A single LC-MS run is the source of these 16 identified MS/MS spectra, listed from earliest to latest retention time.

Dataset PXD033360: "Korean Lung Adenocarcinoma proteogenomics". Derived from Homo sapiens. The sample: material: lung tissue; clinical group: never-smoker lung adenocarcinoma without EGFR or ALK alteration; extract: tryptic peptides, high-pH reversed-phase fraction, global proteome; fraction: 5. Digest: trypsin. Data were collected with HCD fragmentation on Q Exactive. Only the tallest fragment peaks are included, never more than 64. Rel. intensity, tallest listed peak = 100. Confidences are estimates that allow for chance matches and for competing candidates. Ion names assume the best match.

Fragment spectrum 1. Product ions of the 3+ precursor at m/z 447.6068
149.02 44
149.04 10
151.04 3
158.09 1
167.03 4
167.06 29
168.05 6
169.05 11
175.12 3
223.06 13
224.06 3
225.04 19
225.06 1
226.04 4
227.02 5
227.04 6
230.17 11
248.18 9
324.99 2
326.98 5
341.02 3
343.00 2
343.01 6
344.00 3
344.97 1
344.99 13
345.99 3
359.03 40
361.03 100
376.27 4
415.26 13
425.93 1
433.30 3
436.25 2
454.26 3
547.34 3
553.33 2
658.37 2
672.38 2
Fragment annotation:
- 230.17: intact tag
- 376.27: y1
- 433.30: y2
- 436.25: b2-H2O
- 454.26: b2
- 547.34: y3
- 553.33: b3
- 658.37: y4-NH3
ID: [+229.1629]-HSVIQNGK[+229.1629]
Est. probability: 90%

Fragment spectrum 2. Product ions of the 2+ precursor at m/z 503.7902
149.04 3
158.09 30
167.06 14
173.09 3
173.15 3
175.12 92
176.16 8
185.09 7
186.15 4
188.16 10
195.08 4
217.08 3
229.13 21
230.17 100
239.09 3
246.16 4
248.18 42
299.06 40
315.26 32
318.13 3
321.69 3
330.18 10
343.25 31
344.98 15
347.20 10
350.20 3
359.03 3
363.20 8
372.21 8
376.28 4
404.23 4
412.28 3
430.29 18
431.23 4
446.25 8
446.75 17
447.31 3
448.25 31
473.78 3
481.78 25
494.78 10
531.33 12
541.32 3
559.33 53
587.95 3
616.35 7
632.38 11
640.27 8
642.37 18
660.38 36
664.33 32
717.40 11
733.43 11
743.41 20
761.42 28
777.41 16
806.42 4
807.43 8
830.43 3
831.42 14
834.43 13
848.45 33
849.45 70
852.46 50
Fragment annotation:
- 158.09: y1-NH3
- 173.09: int TA
- 175.12: y1
- 217.08: int SE
- 229.13: y2-NH3
- 230.17: intact tag
- 246.16: y2
- 315.26: a1
- 318.13: int SET
- 330.18: y3-NH3
- 343.25: b1
- 347.20: y3
- 412.28: b2-H2O
- 430.29: b2
- 431.23: y4-NH3
- 448.25: y4
- 494.78: precursor-H2O²⁺
- 531.33: a3
- 541.32: b3-H2O
- 559.33: b3
- 632.38: a4
- 642.37: b4-H2O
- 660.38: b4
- 664.33: y6
- 733.43: a5
- 743.41: b5-H2O
- 761.42: b5
ID: [+229.1629]-ISETTAR
Est. probability: 99%

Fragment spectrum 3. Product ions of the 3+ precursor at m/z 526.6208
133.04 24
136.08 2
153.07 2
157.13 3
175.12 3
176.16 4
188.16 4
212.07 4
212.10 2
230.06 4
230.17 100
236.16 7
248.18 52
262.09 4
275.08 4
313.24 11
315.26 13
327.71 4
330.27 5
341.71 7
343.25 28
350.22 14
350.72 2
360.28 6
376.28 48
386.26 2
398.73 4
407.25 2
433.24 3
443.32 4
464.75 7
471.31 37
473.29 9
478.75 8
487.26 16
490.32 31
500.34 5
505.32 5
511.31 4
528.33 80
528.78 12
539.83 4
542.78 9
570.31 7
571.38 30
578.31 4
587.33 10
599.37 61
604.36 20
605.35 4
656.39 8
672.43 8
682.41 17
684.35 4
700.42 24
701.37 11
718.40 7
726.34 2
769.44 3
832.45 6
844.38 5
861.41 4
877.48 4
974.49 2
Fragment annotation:
- 133.04: immonium C(cam)
- 230.17: intact tag
- 262.09: int TC[+57.0215]
- 275.08: int C[+57.0215]N
- 315.26: a1
- 343.25: b1
- 376.28: y1
- 443.32: a2
- 471.31: b2
- 473.29: y2-NH3
- 490.32: y2
- 500.34: a3
- 511.31: b3-NH3
- 528.33: b3
- 571.38: a4
- 587.33: y3-NH3
- 599.37: b4
- 604.36: y3
- 672.43: a5
- 682.41: b5-H2O
- 700.42: b5
- 701.37: y4-NH3
- 718.40: y4
- 861.41: y5-NH3
- 974.49: b7
ID: [+229.1629]-LQGATC[+57.0215]NNNK[+229.1629]
Est. probability: 99%

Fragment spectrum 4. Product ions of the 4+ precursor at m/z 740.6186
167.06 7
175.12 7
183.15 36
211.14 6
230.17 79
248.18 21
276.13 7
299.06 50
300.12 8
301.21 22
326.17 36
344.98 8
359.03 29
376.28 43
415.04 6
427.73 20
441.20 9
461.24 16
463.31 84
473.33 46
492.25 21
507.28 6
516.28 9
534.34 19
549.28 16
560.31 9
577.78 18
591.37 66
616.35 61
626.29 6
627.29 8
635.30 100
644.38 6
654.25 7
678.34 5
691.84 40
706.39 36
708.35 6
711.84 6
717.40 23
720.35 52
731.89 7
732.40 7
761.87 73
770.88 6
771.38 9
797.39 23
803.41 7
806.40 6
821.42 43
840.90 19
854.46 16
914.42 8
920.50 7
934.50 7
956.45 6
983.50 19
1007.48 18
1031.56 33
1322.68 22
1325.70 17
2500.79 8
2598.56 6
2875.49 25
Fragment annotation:
- 183.15: int PL-CO
- 211.14: int PL
- 230.17: intact tag
- 301.21: b1
- 326.17: int PLD
- 376.28: y1
- 427.73: b6²⁺
- 441.20: int PLDD
- 463.31: y2
- 473.33: a3
- 492.25: b7²⁺
- 507.28: y8-H2O²⁺
- 516.28: y8²⁺
- 534.34: y3
- 549.28: b8²⁺
- 577.78: b9²⁺
- 591.37: y4
- 616.35: b4
- 626.29: b10-H2O²⁺
- 635.30: b10²⁺
- 691.84: b11²⁺
- 706.39: y5
- 711.84: b12-NH3²⁺
- 717.40: b5
- 720.35: b12²⁺
- 761.87: b13-H2O²⁺
- 770.88: b13²⁺
- 771.38: b13²⁺ isotope
- 797.39: b14-H2O²⁺
- 803.41: y6-H2O
- 806.40: b14²⁺
- 821.42: y6
- 840.90: b15-H2O²⁺
- 854.46: b6
- 914.42: b16²⁺
- 934.50: y7
- 956.45: b17-NH3²⁺
- 983.50: b7
- 1031.56: y8
ID: [+229.1629]-AVTDTHENGDLGTASETPLDDGASK[+229.1629]
Est. probability: 99%

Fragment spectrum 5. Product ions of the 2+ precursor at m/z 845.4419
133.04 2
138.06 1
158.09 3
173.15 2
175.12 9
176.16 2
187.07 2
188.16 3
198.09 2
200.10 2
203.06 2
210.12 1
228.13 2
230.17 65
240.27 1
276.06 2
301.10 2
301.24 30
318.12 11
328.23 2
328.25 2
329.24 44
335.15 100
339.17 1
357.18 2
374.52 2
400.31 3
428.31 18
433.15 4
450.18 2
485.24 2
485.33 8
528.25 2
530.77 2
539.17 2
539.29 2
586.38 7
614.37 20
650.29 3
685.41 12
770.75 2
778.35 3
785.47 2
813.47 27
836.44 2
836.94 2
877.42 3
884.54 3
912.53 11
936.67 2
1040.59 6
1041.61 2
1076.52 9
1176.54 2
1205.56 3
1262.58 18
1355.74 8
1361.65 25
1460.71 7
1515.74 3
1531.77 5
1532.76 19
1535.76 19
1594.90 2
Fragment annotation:
- 133.04: immonium C(cam)
- 158.09: y1-NH3
- 175.12: y1
- 187.07: int GE
- 200.10: int AQ
- 228.13: int QV
- 230.17: intact tag
- 276.06: int DC[+57.0215]
- 301.24: a1
- 318.12: y2-NH3
- 329.24: b1
- 335.15: y2
- 357.18: int VGEA
- 400.31: a2
- 428.31: b2
- 433.15: y3-NH3
- 450.18: y3
- 485.33: b3
- 586.38: a4
- 614.37: b4
- 650.29: y5
- 685.41: b5
- 778.35: y6
- 785.47: a6
- 813.47: b6
- 836.44: precursor-H2O²⁺
- 836.94: precursor-NH3²⁺
- 877.42: y7
- 884.54: a7
- 912.53: b7
- 1040.59: b8
- 1076.52: y9
- 1205.56: y10
- 1262.58: y11
- 1355.74: b11
- 1361.65: y12
ID: [+229.1629]-VVGEAQVQSLDC[+57.0215]R
Est. probability: 99%

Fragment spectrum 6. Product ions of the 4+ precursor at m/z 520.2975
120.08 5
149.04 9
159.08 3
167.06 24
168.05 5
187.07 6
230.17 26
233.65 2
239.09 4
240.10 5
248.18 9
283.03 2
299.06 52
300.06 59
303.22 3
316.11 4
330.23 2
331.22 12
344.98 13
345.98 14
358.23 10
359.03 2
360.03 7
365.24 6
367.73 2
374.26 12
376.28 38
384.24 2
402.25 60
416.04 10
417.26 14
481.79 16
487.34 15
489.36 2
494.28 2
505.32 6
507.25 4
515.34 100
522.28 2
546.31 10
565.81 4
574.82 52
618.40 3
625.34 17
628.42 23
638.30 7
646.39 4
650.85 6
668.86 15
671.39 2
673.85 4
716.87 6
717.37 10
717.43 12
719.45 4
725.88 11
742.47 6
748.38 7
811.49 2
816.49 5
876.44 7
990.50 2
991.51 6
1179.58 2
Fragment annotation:
- 159.08: int TG
- 187.07: int GE
- 230.17: intact tag
- 303.22: a1
- 316.11: int GEE
- 331.22: b1
- 367.73: y4²⁺
- 374.26: a2
- 376.28: y1
- 384.24: b2-H2O
- 402.25: b2
- 417.26: y5²⁺
- 481.79: y6²⁺
- 487.34: a3
- 515.34: b3
- 546.31: y7²⁺
- 565.81: y8-H2O²⁺
- 574.82: y8²⁺
- 625.34: y9²⁺
- 628.42: b4
- 646.39: y3-NH3
- 668.86: y10²⁺
- 716.87: y11-H2O²⁺
- 717.37: y11-NH3²⁺
- 717.43: y4-NH3
- 725.88: y11²⁺
- 742.47: b5
- 811.49: b6-H2O
- 816.49: y5-NH3
ID: [+229.1629]-TALINSTGEEVAMRK[+229.1629]
Est. probability: 99%

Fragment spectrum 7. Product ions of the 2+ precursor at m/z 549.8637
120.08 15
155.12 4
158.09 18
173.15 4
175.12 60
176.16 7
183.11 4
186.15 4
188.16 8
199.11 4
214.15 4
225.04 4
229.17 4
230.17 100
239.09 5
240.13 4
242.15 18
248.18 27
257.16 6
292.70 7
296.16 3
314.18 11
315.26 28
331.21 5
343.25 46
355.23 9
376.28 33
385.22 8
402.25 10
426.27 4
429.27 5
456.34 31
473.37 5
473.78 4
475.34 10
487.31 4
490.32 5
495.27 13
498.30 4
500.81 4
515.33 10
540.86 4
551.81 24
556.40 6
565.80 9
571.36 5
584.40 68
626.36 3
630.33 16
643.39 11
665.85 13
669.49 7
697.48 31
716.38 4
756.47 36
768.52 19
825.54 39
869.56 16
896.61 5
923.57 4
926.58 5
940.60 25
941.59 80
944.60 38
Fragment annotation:
- 158.09: y1-NH3
- 175.12: y1
- 214.15: int LQ-CO
- 230.17: intact tag
- 242.15: int LQ
- 257.16: y2-NH3
- 314.18: y3-NH3
- 315.26: a1
- 331.21: y3
- 343.25: b1
- 355.23: int LQL
- 385.22: y4-NH3
- 402.25: y4
- 426.27: int LQLA
- 456.34: b2
- 498.30: y5-NH3
- 515.33: y5
- 540.86: precursor-H2O²⁺
- 556.40: a3
- 584.40: b3
- 626.36: y6-NH3
- 643.39: y6
- 669.49: a4
- 697.48: b4
- 756.47: y7
- 768.52: b5
- 825.54: b6
ID: [+229.1629]-LLQLAGVR
Est. probability: 99%

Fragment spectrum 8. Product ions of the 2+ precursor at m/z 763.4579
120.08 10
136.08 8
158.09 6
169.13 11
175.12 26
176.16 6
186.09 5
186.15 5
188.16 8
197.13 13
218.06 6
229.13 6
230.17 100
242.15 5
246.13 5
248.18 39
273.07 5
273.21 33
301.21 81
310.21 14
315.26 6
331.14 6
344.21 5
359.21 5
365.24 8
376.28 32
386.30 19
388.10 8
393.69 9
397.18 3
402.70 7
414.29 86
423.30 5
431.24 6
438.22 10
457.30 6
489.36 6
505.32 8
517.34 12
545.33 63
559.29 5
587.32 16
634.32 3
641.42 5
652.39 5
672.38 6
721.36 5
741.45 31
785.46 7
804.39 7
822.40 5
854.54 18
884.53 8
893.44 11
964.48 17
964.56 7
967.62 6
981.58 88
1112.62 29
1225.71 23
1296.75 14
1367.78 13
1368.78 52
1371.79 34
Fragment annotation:
- 158.09: y1-NH3
- 169.13: int PV-CO
- 175.12: y1
- 186.09: int QG
- 197.13: int PV
- 229.13: y2-NH3
- 230.17: intact tag
- 242.15: int LQ
- 273.21: a1
- 301.21: b1
- 310.21: int PVL
- 386.30: a2
- 414.29: b2
- 423.30: int PVLL
- 431.24: y4
- 517.34: a3
- 545.33: b3
- 559.29: y5
- 672.38: y6
- 741.45: b5
- 785.46: y7
- 854.54: b6
- 884.53: y8
- 964.56: y9-NH3
- 967.62: b7
- 981.58: y9
- 1112.62: y10
- 1225.71: y11
ID: [+229.1629]-ALMPVLLQGQAR
Est. probability: 99%

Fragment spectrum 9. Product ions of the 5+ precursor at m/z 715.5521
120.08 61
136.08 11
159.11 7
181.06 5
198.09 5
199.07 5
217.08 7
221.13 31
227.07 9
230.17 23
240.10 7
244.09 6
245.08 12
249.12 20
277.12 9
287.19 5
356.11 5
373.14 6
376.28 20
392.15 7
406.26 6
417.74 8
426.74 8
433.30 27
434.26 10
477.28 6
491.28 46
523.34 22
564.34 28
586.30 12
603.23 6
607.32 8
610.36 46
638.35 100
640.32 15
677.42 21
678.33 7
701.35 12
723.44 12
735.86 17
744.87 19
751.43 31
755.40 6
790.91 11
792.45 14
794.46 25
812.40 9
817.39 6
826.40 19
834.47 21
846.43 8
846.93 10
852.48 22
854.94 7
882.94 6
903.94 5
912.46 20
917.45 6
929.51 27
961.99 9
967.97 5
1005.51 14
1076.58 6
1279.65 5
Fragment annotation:
- 120.08: immonium F
- 217.08: int ED-CO
- 221.13: int TF-CO
- 227.07: int ED-H2O
- 230.17: intact tag
- 244.09: int DQ
- 245.08: int ED
- 249.12: int TF
- 277.12: int FE
- 287.19: b1
- 373.14: int DEQ
- 376.28: y1
- 392.15: int FED
- 406.26: a2
- 433.30: y2
- 434.26: b2
- 491.28: b3
- 564.34: y3
- 607.32: y8²⁺
- 610.36: a4
- 638.35: b4
- 677.42: y4
- 723.44: a5
- 751.43: b5
- 792.45: y5
- 834.47: b6-H2O
- 852.48: b6
- 929.51: y6
- 1076.58: y7
ID: [+229.1629]-GFGFITFEDEQSVDQAVNM[+15.9949]HFHDIMGK[+229.1629]
Est. probability: 99%

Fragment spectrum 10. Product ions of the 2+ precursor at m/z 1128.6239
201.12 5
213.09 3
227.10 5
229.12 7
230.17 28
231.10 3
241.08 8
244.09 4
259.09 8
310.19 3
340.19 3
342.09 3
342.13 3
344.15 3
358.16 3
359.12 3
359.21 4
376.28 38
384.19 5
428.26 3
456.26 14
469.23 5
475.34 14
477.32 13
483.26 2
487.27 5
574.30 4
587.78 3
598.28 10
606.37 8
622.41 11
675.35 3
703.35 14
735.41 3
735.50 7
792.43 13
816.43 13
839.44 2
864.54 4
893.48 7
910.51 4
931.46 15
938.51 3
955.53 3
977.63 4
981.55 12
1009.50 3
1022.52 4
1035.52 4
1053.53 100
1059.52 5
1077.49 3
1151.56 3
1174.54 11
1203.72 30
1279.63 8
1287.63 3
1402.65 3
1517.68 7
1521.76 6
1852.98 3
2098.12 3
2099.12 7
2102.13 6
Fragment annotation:
- 213.09: int DP
- 227.10: int PE
- 230.17: intact tag
- 340.19: int PEI
- 342.13: int DPE
- 376.28: y1
- 384.19: int PGTQ
- 428.26: a4
- 456.26: b4
- 469.23: int PEIE
- 475.34: y2
- 483.26: int PGTQV
- 598.28: int PGTQVD
- 622.41: y3
- 735.50: y4
- 839.44: b8
- 864.54: y5
- 910.51: a9
- 938.51: b9
- 977.63: y6
- 1035.52: b10-H2O
- 1053.53: b10
- 1203.72: y8
- 1279.63: b12
- 1521.76: b14
ID: [+42.0106]-SGLRPGTQVDPEIELFVK[+229.1629]
Est. probability: 99%

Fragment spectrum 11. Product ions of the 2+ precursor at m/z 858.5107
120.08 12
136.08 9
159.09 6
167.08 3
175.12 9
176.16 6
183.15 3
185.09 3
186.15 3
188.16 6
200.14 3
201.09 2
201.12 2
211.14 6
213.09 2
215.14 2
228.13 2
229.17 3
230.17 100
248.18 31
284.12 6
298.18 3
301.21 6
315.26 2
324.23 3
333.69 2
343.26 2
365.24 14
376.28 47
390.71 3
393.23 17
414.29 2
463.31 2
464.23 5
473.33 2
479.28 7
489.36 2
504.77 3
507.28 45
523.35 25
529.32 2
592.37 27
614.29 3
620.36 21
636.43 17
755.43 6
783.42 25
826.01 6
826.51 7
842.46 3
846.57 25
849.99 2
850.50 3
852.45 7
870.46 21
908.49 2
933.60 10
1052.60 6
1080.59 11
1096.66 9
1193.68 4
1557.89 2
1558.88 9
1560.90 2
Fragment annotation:
- 120.08: immonium F
- 136.08: immonium Y
- 167.08: int SP-H2O
- 183.15: int PL-CO
- 185.09: int SP
- 200.14: int NI-CO
- 211.14: int PL
- 228.13: int NI
- 230.17: intact tag
- 298.18: int SPL
- 324.23: int PLL
- 365.24: a1
- 376.28: y1
- 393.23: b1
- 479.28: a2
- 507.28: b2
- 523.35: y2
- 592.37: a3
- 620.36: b3
- 636.43: y3
- 755.43: a4
- 783.42: b4
- 842.46: a5
- 846.57: y5
- 849.99: precursor-NH3²⁺
- 850.50: precursor-NH3²⁺ isotope
- 852.45: b5-H2O
- 870.46: b5
- 933.60: y6
- 1052.60: a7
- 1080.59: b7
- 1096.66: y7
- 1193.68: b8
ID: [+229.1629]-YNIYSPLLFK[+229.1629]
Est. probability: 99%

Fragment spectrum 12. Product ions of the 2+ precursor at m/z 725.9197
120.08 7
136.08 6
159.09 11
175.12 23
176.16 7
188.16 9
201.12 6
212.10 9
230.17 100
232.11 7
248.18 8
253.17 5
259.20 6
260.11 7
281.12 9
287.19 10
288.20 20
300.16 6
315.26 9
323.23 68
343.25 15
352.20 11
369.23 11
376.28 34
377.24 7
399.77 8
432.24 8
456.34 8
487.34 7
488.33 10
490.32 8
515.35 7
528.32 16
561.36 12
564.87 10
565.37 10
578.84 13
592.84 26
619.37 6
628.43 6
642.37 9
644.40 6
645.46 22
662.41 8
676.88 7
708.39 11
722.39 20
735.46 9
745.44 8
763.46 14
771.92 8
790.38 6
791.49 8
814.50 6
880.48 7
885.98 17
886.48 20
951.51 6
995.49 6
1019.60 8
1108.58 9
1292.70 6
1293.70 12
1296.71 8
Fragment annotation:
- 120.08: immonium F
- 159.09: immonium W
- 175.12: y1
- 230.17: intact tag
- 315.26: a1
- 343.25: b1
- 432.24: y3
- 456.34: b2
- 791.49: b5
- 995.49: y8
- 1019.60: b7
- 1108.58: y9
ID: [+229.1629]-LLFSTVEWAR
Est. probability: 90%

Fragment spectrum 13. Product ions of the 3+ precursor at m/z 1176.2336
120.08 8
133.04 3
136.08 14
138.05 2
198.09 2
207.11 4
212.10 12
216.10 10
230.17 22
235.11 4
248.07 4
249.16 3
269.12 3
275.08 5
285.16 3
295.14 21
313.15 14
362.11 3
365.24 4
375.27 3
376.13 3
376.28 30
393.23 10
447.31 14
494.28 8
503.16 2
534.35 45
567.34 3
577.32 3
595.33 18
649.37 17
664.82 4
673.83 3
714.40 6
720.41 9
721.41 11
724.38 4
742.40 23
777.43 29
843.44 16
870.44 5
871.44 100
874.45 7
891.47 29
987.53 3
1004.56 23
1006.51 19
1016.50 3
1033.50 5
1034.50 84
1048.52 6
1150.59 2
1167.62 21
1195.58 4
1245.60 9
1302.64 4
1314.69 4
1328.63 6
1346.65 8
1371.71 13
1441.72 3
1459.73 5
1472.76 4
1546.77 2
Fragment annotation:
- 120.08: immonium F
- 133.04: immonium C(cam)
- 136.08: immonium Y
- 198.09: int NT-H2O
- 207.11: int SF-CO
- 212.10: int PN
- 216.10: int NT
- 230.17: intact tag
- 235.11: int SF
- 248.07: int SC[+57.0215]
- 275.08: int C[+57.0215]N
- 285.16: int LNG
- 295.14: int PNT-H2O
- 313.15: int PNT
- 362.11: int SC[+57.0215]N
- 365.24: a1
- 376.13: int C[+57.0215]NT
- 376.28: y1
- 393.23: b1
- 447.31: y2
- 494.28: b2
- 534.35: y3
- 567.34: a3
- 577.32: b3-H2O
- 595.33: b3
- 649.37: y4
- 714.40: a4
- 720.41: y5
- 724.38: b4-H2O
- 742.40: b4
- 777.43: y6
- 843.44: a5
- 871.44: b5
- 874.45: y7-NH3
- 891.47: y7
- 987.53: y8-NH3
- 1004.56: y8
- 1006.51: a6
- 1016.50: b6-H2O
- 1034.50: b6
- 1150.59: y9-NH3
- 1167.62: y9
- 1245.60: b8
- 1314.69: y10
- 1328.63: y22²⁺
- 1346.65: b9
- 1371.71: y11
- 1441.72: b10-H2O
- 1459.73: b10
- 1472.76: y12
- 1546.77: b11
ID: [+229.1629]-YTTFEYPNTISFSC[+57.0215]NTGFYLNGADSAK[+229.1629]
Est. probability: 99%

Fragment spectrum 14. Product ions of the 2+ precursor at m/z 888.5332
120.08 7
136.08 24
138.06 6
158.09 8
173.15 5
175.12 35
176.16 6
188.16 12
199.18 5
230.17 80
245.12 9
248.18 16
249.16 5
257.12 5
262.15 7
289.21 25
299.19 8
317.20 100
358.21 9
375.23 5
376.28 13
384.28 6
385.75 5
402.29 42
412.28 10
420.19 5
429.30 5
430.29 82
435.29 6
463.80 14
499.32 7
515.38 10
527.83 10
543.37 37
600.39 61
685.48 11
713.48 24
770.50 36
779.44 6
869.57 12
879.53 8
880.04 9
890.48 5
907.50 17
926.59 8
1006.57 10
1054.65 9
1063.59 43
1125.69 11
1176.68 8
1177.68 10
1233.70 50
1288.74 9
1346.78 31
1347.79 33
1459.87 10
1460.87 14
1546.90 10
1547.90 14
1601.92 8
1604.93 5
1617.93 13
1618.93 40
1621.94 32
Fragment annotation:
- 136.08: immonium Y
- 158.09: y1-NH3
- 175.12: y1
- 230.17: intact tag
- 245.12: y2-NH3
- 257.12: int GAGA
- 262.15: y2
- 289.21: a1
- 317.20: b1
- 358.21: y3-NH3
- 375.23: y3
- 402.29: a2
- 412.28: b2-H2O
- 430.29: b2
- 515.38: a3
- 543.37: b3
- 600.39: b4
- 685.48: a5
- 713.48: b5
- 770.50: b6
- 779.44: y7
- 869.57: b7
- 879.53: precursor-H2O²⁺
- 880.04: precursor-H2O²⁺ isotope
- 890.48: y9-NH3
- 907.50: y9
- 926.59: b8
- 1006.57: y10
- 1054.65: b10
- 1063.59: y11
- 1125.69: b11
- 1176.68: y12
- 1177.68: y12 isotope
- 1233.70: y13
- 1288.74: b12
- 1346.78: y14
- 1347.79: y14 isotope
- 1459.87: y15
- 1460.87: y15 isotope
ID: [+229.1629]-SIIGIGVGAGAYILSR
Est. probability: 99%

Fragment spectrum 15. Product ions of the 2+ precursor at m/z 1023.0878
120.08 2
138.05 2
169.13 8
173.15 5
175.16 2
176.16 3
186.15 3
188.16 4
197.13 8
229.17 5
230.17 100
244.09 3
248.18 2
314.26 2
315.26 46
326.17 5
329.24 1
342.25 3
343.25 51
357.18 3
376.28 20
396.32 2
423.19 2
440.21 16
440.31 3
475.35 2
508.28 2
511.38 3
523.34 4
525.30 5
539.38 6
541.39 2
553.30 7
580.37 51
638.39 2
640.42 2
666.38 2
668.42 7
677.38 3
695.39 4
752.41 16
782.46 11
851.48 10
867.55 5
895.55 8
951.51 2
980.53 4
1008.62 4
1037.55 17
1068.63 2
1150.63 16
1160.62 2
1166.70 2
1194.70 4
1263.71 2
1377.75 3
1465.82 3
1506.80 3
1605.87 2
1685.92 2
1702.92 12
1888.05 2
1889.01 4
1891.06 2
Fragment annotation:
- 120.08: immonium F
- 169.13: int PV-CO
- 197.13: int PV
- 230.17: intact tag
- 244.09: int EN
- 315.26: a1
- 326.17: int PVE
- 343.25: b1
- 357.18: int ENI
- 376.28: y1
- 440.21: int PVEN
- 440.31: b2
- 511.38: a3
- 523.34: y2
- 539.38: b3
- 553.30: int PVENI
- 580.37: y3
- 640.42: a4
- 666.38: int PVENIL
- 668.42: b4
- 677.38: y4-H2O
- 695.39: y4
- 752.41: y5
- 782.46: b5
- 851.48: y6
- 867.55: a6
- 895.55: b6
- 980.53: y7
- 1008.62: b7
- 1037.55: y8
- 1150.63: y9
- 1166.70: a9
- 1194.70: b9
- 1263.71: y10
- 1377.75: y11
- 1465.82: b12
- 1506.80: y12
- 1605.87: y13
- 1702.92: y14
ID: [+229.1629]-IPVENILGEVGDGFK[+229.1629]
Est. probability: 99%

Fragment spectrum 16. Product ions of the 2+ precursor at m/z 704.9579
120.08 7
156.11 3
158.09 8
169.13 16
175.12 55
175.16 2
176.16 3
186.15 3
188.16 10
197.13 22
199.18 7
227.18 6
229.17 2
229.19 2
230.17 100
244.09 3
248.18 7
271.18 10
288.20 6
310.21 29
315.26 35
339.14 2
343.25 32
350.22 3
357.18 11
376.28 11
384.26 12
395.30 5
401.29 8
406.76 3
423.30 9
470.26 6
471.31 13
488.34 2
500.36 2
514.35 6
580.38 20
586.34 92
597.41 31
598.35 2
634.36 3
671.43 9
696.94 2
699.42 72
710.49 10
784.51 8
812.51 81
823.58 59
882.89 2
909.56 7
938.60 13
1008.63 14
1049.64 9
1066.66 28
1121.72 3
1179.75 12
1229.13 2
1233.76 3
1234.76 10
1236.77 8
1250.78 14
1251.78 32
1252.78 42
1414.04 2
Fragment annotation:
- 158.09: y1-NH3
- 169.13: int PV-CO
- 175.12: y1
- 197.13: int PV
- 199.18: int LI-CO
- 227.18: int LI
- 230.17: intact tag
- 244.09: int QD
- 271.18: y2-NH3
- 288.20: y2
- 310.21: int IPV
- 315.26: a1
- 343.25: b1
- 357.18: int QDL
- 384.26: y3-NH3
- 401.29: y3
- 423.30: int LIPV
- 470.26: int QDLI
- 471.31: b2
- 500.36: y4
- 580.38: y5-NH3
- 586.34: b3
- 597.41: y5
- 671.43: a4
- 699.42: b4
- 710.49: y6
- 784.51: a5
- 812.51: b5
- 823.58: y7
- 909.56: b6
- 938.60: y8
- 1008.63: b7
- 1049.64: y9-NH3
- 1066.66: y9
- 1121.72: b8
ID: [+229.1629]-IQDLIPVLLR
Est. probability: 99%